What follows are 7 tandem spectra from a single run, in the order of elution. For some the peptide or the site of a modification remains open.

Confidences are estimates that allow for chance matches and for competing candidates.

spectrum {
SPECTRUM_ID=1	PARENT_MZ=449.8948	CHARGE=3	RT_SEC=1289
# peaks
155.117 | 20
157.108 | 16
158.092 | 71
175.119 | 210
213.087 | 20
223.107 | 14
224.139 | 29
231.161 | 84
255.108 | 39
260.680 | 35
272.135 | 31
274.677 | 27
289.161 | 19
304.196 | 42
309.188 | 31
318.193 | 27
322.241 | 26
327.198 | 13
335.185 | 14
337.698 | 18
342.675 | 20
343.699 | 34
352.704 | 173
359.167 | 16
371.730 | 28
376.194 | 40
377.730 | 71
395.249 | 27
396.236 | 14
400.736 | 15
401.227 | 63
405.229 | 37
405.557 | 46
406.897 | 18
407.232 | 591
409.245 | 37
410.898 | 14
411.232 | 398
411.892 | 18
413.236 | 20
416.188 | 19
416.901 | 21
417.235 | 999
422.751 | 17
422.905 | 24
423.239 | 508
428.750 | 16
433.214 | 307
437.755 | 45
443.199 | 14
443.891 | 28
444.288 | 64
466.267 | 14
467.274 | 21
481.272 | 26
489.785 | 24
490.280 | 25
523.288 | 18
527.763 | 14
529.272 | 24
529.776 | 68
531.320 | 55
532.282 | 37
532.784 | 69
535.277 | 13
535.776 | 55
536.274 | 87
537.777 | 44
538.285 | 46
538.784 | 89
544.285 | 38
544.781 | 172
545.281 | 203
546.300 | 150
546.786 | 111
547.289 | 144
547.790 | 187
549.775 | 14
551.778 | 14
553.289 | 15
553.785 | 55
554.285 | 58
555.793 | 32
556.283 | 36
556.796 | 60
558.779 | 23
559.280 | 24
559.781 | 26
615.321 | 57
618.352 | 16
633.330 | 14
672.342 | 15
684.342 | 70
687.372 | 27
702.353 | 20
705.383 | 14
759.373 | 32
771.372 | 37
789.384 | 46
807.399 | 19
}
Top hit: [TMTpro]-RSSS[Phospho]LGSNR 65%; alternatively [TMTpro]-RSS[Phospho]SLGSNR 35%
Organism: Homo sapiens
Assigned peaks, assuming the first: [(417.235, "prec-H3PO4³⁺"), (433.214, "y4"), (175.119, "y1"), (352.704, "b4-H3PO4²⁺"), (546.300, "y5"), (231.161, "b1²⁺"), (158.092, "y1-NH3"), (615.321, "y6-H3PO4"), (531.320, "b2-NH3"), (789.384, "y8-H3PO4"), (437.755, "b6-H3PO4²⁺"), (376.194, "y3"), (409.245, "b5-H3PO4²⁺"), (272.135, "y2-NH3"), (309.188, "b3-H2O²⁺"), (443.891, "prec-H2O³⁺"), (318.193, "b3²⁺"), (274.677, "b2²⁺"), (481.272, "b7-H3PO4²⁺"), (529.272, "y5-NH3"), (702.353, "y7-H3PO4"), (416.188, "y4-NH3"), (289.161, "y2"), (359.167, "y3-NH3"), (618.352, "b3-NH3"), (157.108, "y1-H2O")]

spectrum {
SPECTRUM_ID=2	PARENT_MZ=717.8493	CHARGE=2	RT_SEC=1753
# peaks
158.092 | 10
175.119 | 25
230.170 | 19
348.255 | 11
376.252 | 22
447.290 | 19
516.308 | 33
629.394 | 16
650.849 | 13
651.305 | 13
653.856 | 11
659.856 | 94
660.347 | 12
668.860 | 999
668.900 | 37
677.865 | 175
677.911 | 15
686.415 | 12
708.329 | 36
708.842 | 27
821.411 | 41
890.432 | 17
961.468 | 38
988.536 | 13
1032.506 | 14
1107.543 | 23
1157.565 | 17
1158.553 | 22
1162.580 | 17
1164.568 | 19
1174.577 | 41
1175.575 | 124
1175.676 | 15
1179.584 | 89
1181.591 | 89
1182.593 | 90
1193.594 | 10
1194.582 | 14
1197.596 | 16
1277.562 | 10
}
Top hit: [TMTpro]-AAS[Phospho]LGSSQSSR 99%
Explained intensity: 58%
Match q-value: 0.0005
Organism: Homo sapiens
Assigned peaks: [(668.860, "prec-H3PO4²⁺"), (821.411, "y8"), (961.468, "y10-H3PO4"), (708.329, "y7"), (516.308, "b3-H3PO4"), (708.842, "prec-H2O²⁺"), (175.119, "y1"), (376.252, "b1"), (447.290, "b2"), (890.432, "y9-H3PO4"), (629.394, "b4-H3PO4"), (651.305, "y6"), (988.536, "b8-H3PO4"), (686.415, "b5-H3PO4"), (348.255, "a1"), (158.092, "y1-NH3")]

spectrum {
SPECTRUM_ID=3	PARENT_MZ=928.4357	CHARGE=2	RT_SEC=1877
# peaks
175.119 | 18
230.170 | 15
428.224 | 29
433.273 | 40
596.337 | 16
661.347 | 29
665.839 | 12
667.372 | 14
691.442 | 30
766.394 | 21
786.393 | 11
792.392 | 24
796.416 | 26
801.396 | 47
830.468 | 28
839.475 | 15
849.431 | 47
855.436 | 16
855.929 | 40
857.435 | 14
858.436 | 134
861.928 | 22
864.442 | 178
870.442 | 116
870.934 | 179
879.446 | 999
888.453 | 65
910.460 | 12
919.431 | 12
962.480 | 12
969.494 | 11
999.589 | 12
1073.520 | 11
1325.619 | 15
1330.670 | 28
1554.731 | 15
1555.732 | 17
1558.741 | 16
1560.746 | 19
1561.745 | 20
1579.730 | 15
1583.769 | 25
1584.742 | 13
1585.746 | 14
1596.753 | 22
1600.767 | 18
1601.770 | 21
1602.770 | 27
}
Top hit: [TMTpro]-QYAENYTRPSS[Phospho]R 55%; alternatively [TMTpro]-QYAENYTRPS[Phospho]SR 40%
Organism: Homo sapiens
Assigned peaks, assuming the first: [(879.446, "prec-H3PO4²⁺"), (433.273, "b1"), (428.224, "y4-H3PO4"), (1330.670, "b8"), (796.416, "b4"), (1583.769, "b11-H3PO4"), (792.392, "b11-H3PO4²⁺"), (175.119, "y1"), (596.337, "b2"), (1325.619, "y11-H3PO4"), (667.372, "b3"), (962.480, "y8-H3PO4"), (665.839, "b8²⁺"), (910.460, "b5"), (919.431, "prec-H2O²⁺"), (1073.520, "b6")]

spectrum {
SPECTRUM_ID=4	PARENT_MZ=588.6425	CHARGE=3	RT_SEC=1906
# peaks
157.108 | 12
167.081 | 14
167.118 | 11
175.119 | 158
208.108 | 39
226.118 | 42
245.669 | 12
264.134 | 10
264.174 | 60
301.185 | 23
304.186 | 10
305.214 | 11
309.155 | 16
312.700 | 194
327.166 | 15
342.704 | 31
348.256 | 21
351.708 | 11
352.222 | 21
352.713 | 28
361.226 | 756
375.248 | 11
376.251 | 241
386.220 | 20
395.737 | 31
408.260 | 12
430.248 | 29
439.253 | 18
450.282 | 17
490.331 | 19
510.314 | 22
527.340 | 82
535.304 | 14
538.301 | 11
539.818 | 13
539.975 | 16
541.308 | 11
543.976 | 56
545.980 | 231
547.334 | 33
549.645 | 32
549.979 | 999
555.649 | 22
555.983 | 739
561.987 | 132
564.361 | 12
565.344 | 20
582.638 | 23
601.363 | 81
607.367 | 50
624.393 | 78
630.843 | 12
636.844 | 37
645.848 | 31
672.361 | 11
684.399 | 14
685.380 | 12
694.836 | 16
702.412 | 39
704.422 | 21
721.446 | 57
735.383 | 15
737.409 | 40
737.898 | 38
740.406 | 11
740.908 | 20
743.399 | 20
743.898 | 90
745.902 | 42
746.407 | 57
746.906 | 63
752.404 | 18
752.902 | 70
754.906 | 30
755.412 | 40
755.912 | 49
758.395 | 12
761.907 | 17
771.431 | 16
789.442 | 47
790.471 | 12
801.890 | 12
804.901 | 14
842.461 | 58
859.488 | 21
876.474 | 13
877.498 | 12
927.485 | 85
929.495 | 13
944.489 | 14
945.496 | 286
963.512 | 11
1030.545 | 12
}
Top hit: [TMTpro]-APQTSSS[Phospho]PPPVRR 99%
Explained intensity: 55%
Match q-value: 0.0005
Organism: Homo sapiens
Assigned peaks: [(361.226, "y6²⁺"), (555.983, "prec-H3PO4³⁺"), (945.496, "b7-H3PO4"), (376.251, "b1"), (312.700, "y5²⁺"), (175.119, "y1"), (527.340, "y4"), (601.363, "b3"), (624.393, "y5"), (264.174, "y4²⁺"), (721.446, "y6"), (607.367, "y5-NH3"), (789.442, "b5"), (226.118, "internal-PQ"), (702.412, "b4"), (547.334, "internal-PPPVR"), (395.737, "y7-H3PO4²⁺"), (645.848, "y12-H3PO4²⁺"), (352.713, "y6-NH3²⁺"), (582.638, "prec-H2O³⁺"), (510.314, "y4-NH3"), (704.422, "y6-NH3"), (348.256, "a1"), (439.253, "y8-H3PO4²⁺"), (450.282, "internal-PPVR"), (309.155, "internal-PQT-H2O"), (694.836, "y12²⁺"), (771.431, "b5-H2O"), (327.166, "internal-PQT"), (684.399, "b4-H2O"), (876.474, "b6"), (157.108, "y1-H2O"), (685.380, "b4-NH3"), (877.498, "y8-H3PO4"), (790.471, "y7-H3PO4"), (305.214, "cleaved tag"), (304.186, "y5-NH3²⁺")]

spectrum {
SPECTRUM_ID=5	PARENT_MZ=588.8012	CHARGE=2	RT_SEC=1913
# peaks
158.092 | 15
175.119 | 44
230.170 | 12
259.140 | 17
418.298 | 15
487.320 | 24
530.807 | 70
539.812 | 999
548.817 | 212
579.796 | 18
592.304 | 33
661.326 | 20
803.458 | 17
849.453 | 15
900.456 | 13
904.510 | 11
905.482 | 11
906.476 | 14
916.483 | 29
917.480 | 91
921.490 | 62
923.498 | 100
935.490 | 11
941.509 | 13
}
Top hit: [TMTpro]-IS[Phospho]ASSATR 95%
Explained intensity: 65%
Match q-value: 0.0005
Organism: Homo sapiens
Assigned peaks: [(539.812, "prec-H3PO4²⁺"), (175.119, "y1"), (592.304, "y6"), (487.320, "b2-H3PO4"), (661.326, "y7-H3PO4"), (579.796, "prec-H2O²⁺"), (803.458, "b6-H3PO4"), (259.140, "y2-NH3"), (418.298, "b1"), (158.092, "y1-NH3"), (904.510, "b7-H3PO4")]

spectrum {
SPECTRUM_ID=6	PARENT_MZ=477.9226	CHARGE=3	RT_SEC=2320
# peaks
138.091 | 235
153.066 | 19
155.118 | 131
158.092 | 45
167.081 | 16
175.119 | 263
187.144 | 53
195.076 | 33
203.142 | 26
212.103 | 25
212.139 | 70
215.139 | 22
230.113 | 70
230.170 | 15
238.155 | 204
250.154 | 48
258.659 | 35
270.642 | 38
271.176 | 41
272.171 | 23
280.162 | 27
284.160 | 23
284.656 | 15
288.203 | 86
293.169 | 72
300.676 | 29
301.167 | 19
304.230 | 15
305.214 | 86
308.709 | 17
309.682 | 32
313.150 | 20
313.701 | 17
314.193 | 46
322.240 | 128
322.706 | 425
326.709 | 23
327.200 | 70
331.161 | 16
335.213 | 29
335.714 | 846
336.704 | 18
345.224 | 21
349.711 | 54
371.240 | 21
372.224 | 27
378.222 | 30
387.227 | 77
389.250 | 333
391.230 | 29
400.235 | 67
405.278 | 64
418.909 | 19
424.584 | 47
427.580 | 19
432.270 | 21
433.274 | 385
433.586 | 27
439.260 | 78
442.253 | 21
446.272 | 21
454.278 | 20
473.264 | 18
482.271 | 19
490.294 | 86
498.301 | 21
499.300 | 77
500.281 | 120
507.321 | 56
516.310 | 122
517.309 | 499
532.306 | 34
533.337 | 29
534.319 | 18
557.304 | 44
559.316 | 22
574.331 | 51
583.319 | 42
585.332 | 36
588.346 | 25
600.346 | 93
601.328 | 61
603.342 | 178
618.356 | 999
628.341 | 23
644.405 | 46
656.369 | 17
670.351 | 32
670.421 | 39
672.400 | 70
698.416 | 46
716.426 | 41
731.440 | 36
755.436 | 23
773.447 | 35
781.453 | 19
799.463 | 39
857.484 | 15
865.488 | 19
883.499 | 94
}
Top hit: [TMTpro]-QTS[Phospho]ITQTIR 85%; alternatively [TMTpro]-QT[Phospho]SITQTIR 15%
Explained intensity: 49%
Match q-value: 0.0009
Organism: Homo sapiens
Assigned peaks, assuming the first: [(618.356, "y5"), (517.309, "y4"), (433.274, "b1"), (389.250, "y3"), (175.119, "y1"), (603.342, "b3-H3PO4"), (516.310, "b2-H2O"), (500.281, "y4-NH3"), (600.346, "y5-H2O"), (305.214, "cleaved tag"), (288.203, "y2"), (499.300, "y4-H2O"), (230.113, "internal-TQ"), (405.278, "a1"), (601.328, "y5-NH3"), (187.144, "internal-IT-CO"), (250.154, "y4-H2O²⁺"), (158.092, "y1-NH3"), (271.176, "y2-NH3"), (716.426, "b4-H3PO4"), (731.440, "y6"), (309.682, "y5²⁺"), (300.676, "y5-H2O²⁺"), (372.224, "y3-NH3"), (212.103, "internal-TQ-H2O"), (215.139, "internal-IT"), (371.240, "y3-H2O"), (313.150, "internal-TQT-H2O"), (301.167, "y5-NH3²⁺"), (534.319, "b2"), (331.161, "internal-TQT")]

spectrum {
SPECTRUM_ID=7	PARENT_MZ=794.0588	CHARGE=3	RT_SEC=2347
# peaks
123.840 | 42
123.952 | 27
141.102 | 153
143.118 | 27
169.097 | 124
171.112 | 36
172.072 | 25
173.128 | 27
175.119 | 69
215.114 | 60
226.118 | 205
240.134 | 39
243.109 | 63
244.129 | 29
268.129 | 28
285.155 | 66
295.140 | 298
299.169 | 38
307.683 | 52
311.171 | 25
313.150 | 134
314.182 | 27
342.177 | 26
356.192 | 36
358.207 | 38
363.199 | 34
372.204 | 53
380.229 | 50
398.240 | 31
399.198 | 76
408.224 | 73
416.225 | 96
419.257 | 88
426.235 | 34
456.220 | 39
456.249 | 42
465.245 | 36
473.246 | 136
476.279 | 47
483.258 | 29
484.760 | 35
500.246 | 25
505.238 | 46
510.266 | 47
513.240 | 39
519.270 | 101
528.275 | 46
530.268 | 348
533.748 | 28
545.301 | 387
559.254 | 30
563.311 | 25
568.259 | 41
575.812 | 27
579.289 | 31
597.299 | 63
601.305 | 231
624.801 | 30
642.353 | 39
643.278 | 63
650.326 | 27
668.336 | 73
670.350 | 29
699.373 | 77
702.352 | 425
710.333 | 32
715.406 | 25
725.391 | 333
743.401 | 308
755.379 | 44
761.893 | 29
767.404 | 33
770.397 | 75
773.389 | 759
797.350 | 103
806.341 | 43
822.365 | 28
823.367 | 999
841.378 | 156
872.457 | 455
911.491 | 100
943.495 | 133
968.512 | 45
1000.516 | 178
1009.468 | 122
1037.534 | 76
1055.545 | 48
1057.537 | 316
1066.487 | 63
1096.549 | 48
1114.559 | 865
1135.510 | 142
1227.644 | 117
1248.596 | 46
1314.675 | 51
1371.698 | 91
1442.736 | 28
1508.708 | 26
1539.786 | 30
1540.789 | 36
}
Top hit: [TMTpro]-NGS[Phospho]PTPAGSLGGGAVATAGGPGSR 99%
Explained intensity: 77%
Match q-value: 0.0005
Organism: Homo sapiens
Assigned peaks: [(823.367, "b5-H2O"), (1114.559, "y14"), (773.389, "y9"), (872.457, "y10"), (702.352, "y8"), (545.301, "b3-H3PO4"), (530.268, "y6"), (1057.537, "y13"), (743.401, "b5-H3PO4"), (601.305, "y7"), (226.118, "internal-PAG"), (1000.516, "y12"), (841.378, "b5"), (141.102, "internal-PA-CO"), (1135.510, "b9-H2O"), (473.246, "y5"), (313.150, "internal-PAGS"), (943.495, "y11"), (169.097, "internal-PA"), (1009.468, "b7"), (1227.644, "y15"), (911.491, "b7-H3PO4"), (416.225, "y4"), (1371.698, "y17"), (419.257, "b1"), (399.198, "y4-NH3"), (770.397, "y19²⁺"), (175.119, "y1"), (285.155, "internal-LGGG"), (243.109, "internal-GGGA"), (643.278, "b3"), (1066.487, "b8"), (1314.675, "y16"), (1055.545, "b9-H3PO4"), (1096.549, "y14-H2O"), (476.279, "b2"), (1248.596, "b10-H2O"), (968.512, "b8-H3PO4"), (755.379, "y9-H2O"), (513.240, "y6-NH3"), (456.220, "y5-NH3"), (642.353, "b4-H3PO4"), (299.169, "internal-GAVA"), (171.112, "internal-LG"), (1540.789, "y19 13C"), (426.235, "internal-PAGSL"), (1539.786, "y19"), (483.258, "internal-PAGSLG"), (244.129, "internal-ATA"), (1442.736, "y18"), (143.118, "internal-LG-CO"), (1508.708, "b14"), (172.072, "internal-GGG")]

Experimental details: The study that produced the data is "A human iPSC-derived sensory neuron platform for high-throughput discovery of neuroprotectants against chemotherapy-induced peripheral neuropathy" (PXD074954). Species sampled: Homo sapiens. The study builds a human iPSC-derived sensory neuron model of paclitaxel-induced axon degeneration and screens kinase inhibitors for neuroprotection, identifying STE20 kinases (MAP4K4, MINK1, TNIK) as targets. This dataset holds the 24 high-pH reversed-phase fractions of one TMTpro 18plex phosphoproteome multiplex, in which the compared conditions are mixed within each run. SDS lysis, reduction/alkylation, methanol/chloroform precipitation, Lys-C/trypsin digestion, Fe-NTA phosphopeptide enrichment, TMTpro 18plex labelling, high-pH reversed-phase fractionation into 24 fractions, LC-MS/MS on Orbitrap Ascend. The proteins had been digested by trypsin. Acquisition details: instrument Orbitrap Ascend, fragmentation HCD.